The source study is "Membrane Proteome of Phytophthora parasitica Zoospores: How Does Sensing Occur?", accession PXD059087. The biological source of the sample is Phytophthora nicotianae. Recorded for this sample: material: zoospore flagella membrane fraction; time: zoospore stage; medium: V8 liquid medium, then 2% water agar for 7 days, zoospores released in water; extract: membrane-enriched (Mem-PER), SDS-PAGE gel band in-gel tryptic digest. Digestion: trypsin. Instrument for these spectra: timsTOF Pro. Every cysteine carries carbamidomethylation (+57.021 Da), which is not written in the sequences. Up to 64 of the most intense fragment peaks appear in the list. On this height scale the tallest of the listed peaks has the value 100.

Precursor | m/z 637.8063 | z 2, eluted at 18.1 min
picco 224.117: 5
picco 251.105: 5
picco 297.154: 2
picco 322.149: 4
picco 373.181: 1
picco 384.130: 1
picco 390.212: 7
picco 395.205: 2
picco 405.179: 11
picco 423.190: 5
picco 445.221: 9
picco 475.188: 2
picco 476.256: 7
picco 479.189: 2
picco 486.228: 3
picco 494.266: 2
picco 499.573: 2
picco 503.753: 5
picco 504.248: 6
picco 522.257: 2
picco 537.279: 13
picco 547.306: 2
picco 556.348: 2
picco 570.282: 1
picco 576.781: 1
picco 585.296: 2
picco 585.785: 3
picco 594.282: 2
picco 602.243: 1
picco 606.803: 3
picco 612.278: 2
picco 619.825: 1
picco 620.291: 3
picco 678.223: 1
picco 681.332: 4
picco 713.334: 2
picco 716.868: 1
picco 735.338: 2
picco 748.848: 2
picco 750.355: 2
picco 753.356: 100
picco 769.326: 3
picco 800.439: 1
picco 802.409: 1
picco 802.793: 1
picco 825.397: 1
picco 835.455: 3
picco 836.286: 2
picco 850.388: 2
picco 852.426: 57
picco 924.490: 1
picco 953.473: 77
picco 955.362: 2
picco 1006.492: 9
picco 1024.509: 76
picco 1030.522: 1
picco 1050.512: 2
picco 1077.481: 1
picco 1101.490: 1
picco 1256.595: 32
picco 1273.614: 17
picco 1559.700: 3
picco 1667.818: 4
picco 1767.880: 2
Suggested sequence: SYATVDTFNTR - 0.99
Mods: none; Molecular formula: C55H83N15O20; Theoretical neutral mass: 1273.5939 Da; Share of listed intensity explained: 71%; Cleavages seen: 6 of 10; Residues the ladder does not order: S1-Y2, D6-T7, N9-R11
Interpreted peaks:
| m/z | ion |
|---|---|
| 251.105 | b2 |
| 373.181 | y3-NH3 |
| 390.212 | y3 |
| 405.179 | b4-H2O |
| 423.190 | b4 |
| 494.266 | a5 |
| 503.753 | y9-H2O 2+ |
| 504.248 | b5-H2O |
| 522.257 | b5 |
| 537.279 | y4 |
| 735.338 | y6-H2O |
| 753.356 | y6 |
| 852.426 | y7 |
| 953.473 | y8 |
| 1006.492 | y9-H2O |
| 1024.509 | y9 |